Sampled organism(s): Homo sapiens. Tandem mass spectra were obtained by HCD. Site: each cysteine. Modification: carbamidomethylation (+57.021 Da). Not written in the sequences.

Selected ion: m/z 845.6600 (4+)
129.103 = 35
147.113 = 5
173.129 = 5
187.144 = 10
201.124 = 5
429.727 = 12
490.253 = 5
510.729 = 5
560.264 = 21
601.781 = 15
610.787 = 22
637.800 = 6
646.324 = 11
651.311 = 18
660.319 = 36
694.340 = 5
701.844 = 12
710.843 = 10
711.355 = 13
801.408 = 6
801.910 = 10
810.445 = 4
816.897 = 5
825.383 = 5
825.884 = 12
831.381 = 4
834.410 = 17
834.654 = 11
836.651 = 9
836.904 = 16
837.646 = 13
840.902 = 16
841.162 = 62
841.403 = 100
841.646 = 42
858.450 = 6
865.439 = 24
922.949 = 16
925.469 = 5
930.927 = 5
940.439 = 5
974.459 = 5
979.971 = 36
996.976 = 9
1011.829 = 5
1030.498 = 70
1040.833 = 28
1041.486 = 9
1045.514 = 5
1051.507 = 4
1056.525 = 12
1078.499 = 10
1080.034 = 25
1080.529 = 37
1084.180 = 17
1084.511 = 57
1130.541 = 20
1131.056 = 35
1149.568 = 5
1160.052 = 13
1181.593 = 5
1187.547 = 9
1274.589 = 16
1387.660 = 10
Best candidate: KMMVDKDGDVTVTNDGATILSMMDVDHQIAK isolated at M+1 90%
Modified residues: none
Formula: C140H236N38O50S4
Calculated mass: 3377.5975 Da
Matched intensity: 62%
Bonds covered: 17 of 30
Protein: T-complex protein 1 subunit epsilon (CCT5, P48643)
Position in protein: 59-89
Species: Homo sapiens
Measured neutral mass: 3378.611 Da (M+1 peak)
Peaks accounted for: {"1030.50": "y19 2+", "841.16": "prec-NH3 4+", "1084.51": "y30 3+ M+1", "1080.53": "y20 2+ M+1", "979.97": "y18 2+", "660.32": "b12 2+", "129.10": "y1-H2O", "1080.03": "y20 2+", "865.44": "y16 2+", "610.79": "b11 2+", "560.26": "b10 2+", "1130.54": "y21 2+", "651.31": "b12-H2O 2+", "1084.18": "y30 3+", "922.95": "y17 2+", "840.90": "prec-H2O 4+", "1274.59": "y11", "601.78": "b11-H2O 2+", "825.88": "b15 2+ M+1", "701.84": "b13-H2O 2+", "1056.53": "y9", "710.84": "b13 2+", "801.91": "y14 2+ M+1", "1387.66": "y12", "1187.55": "y10", "637.80": "y11 2+", "801.41": "y14 2+", "825.38": "b15 2+", "490.25": "b4", "147.11": "y1", "930.93": "b18-H2O 2+", "925.47": "y8", "510.73": "b9 2+", "694.34": "y12 2+", "201.12": "y2-NH3", "810.45": "y7", "831.38": "b7-NH3"}